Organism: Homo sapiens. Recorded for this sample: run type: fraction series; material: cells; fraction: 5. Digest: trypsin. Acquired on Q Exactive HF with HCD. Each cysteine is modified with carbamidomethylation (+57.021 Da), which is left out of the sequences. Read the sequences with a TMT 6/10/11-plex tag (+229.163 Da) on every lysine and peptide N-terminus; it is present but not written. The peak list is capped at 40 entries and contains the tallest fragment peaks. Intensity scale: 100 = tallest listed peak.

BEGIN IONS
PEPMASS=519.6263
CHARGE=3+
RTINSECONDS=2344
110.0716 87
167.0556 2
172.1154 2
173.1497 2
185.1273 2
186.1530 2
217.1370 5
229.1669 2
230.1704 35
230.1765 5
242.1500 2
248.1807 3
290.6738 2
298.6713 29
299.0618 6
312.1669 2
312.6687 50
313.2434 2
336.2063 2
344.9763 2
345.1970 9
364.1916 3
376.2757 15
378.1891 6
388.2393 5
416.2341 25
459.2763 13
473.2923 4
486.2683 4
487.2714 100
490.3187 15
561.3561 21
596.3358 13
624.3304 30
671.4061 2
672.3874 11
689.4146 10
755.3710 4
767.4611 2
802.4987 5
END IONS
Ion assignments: 376.2757 [y(1)+ +K], 490.3187 [y(2)+ +N], 561.3561 [y(3)+ +A], 689.4146 [y(4)+ +Q], 802.4987 [y(5)+ +L], 345.1970 [b(1)+ +D], 416.2341 [b(2)+ +A], 487.2714 [b(3)+ +A], 624.3304 [b(4)+ +H], 312.6687 [b(4)++], 755.3710 [b(5)+ +M], 378.1891 [b(5)++], 473.2923 [y(2)-NH3+], 671.4061 [y(4)-H2O+], 672.3874 [y(4)-NH3+], 388.2393 [a(2)+], 459.2763 [a(3)+], 596.3358 [a(4)+], 242.1500 [internal-LQ], 110.0716 [H immonium], 230.1704 [intact tag]
Leading candidate: DAAHMLQANK, probability 0.99
Modifications: only the fixed ones; Precursor mass error: +1.6 ppm; Explained intensity: 86%; Backbone bonds with an ion: 9 of 9; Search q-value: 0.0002; Protein match: Sperm-associated antigen 7 (SPAG7, O75391); Protein positions: 178-187; Taxon: Homo sapiens; Precursor neutral mass: 1555.857 Da